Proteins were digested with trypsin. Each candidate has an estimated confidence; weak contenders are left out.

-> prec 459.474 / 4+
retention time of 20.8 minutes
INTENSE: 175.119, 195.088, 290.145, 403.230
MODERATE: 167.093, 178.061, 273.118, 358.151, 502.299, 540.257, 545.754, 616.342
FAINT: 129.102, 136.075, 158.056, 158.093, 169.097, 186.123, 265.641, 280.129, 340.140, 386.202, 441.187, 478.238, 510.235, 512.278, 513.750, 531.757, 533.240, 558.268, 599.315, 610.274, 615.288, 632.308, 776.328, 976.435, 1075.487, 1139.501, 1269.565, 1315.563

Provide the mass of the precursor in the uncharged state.
Subtract 1.00728 from the m/z and multiply the result by 4: 1833.867 Da.

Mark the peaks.
y1 +R (175.12); y2 +D (290.15); y3 +L (403.23); y4 +V (502.30); y5 +N (616.34); b2 +GH (195.09); b3 +Y (358.15); b5 +TV (558.27); b6 +G (615.29); b9(2+) +KEM[+15.9949] (510.24); b10(2+) +A (545.75); b11(2+) +E (610.27); y1-17 (158.09); y2-17 (273.12); y3-17 (386.20); y5-17 (599.32); b3-18 (340.14); b4-18 (441.19); b5-18 (540.26); b12-18 (1315.56); a2 (167.09); GK internal (186.12); immonium Y (136.08)

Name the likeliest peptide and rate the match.
GHYTVGKEM[+15.9949]AENVLDR
Confidence in the match: almost certain, 99%